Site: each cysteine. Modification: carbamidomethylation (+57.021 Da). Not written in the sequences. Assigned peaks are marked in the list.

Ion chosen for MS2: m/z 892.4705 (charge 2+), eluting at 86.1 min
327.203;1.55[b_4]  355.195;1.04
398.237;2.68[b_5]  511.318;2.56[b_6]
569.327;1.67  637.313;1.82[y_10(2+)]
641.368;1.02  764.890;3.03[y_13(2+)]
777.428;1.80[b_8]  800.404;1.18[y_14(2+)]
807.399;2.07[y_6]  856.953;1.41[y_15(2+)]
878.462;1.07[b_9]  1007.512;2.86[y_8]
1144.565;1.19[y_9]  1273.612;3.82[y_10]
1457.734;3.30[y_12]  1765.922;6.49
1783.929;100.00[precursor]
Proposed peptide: ALAAAIEHTVEQVFER 99%
Modified residues: none | Molecular formula: C79H126N22O25 | Calculated mass: 1782.9264 Da | Matched intensity: 93% | Observed mass: 1782.926 Da | Order not shown by the fragments: E11-R16

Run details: Digestion of the proteins employed trypsin. Analysis was carried out on timsTOF Pro.